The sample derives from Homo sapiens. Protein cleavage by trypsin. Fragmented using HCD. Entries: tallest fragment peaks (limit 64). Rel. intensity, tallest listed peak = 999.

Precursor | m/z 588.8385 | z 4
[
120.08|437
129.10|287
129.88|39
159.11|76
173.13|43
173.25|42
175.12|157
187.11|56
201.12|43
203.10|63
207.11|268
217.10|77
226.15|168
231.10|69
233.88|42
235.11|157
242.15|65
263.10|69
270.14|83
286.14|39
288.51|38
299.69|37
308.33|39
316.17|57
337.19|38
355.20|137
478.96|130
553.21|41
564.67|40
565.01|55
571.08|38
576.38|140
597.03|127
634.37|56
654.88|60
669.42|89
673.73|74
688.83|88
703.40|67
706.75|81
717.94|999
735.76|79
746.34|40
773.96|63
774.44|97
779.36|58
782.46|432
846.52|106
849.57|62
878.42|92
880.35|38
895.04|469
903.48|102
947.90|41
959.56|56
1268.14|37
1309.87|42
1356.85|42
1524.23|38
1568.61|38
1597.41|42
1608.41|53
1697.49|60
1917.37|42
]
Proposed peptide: FSVTEPKEPGESVVIRIPVIR
Confidence in the match: almost certain, 99%
Mods: none
Calculated mass: 2351.3213 Da
Explained intensity: 70%
Protein match: FRAS1-related extracellular matrix protein 2 (FREM2, Q5SZK8)
Observed mass: 2351.325 Da
Stretches of unproven order: G10-E11, S12-I20
Annotation:
175.12,y1
576.38,y10^2
669.42,y12^2
717.94,y13^2
478.96,y13^3
782.46,y14^2
846.52,y15^2
564.67,y15^3
895.04,y16^2
597.03,y16^3
959.56,y17^2
673.73,y18^3
706.75,y19^3
735.76,y20^3
235.11,b2
849.57,y7-NH3
773.96,y14-NH3^2
217.10,b2-H2O
316.17,b3-H2O
207.11,a2
159.11,SV-CO internal
173.13,VT-CO internal
187.11,SV internal
201.12,VT internal
203.10,TE-CO internal
226.15,PK internal
231.10,TE internal
337.19,EPK-H2O internal
355.20,EPK internal
120.08,imm F